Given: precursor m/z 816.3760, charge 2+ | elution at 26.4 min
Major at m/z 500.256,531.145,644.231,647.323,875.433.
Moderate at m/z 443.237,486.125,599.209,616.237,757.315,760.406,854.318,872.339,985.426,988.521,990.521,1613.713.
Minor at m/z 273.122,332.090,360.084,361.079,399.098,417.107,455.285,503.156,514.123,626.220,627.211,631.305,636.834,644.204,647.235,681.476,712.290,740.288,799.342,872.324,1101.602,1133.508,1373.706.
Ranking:
#1 C[Pyro-carbamidomethyl]DTGNILDIFGPGNR (confidence 75%)
Measured neutral mass: 1630.737 Da
Fragment annotation:
ion	m/z
y4	443.237
y5	500.256
y6	647.323
y7	760.406
y8	875.433
y9	988.521
y10	1101.602
y12++	636.834
y13	1373.706
b3	360.084
b4	417.107
b5	531.145
b6	644.231
b7	757.315
b8	872.339
b9	985.426
b4-H2O	399.098
b5-NH3	514.123
b6-H2O	626.220
b6-NH3	627.211
b7-NH3	740.288
a3	332.090
a5	503.156
a6	616.237
internal ILDI	455.285

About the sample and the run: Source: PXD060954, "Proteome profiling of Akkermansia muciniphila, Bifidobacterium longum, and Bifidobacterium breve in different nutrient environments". The specimen is from Akkermansia muciniphila ATCC BAA-835. Recorded for this sample: strain: ATCC BAA-835; treatment: monoculture; medium: BHI base medium; material: cell pellet; time: 24 h. Enzyme: trypsin. Measurements were performed with timsTOF Pro as the instrument.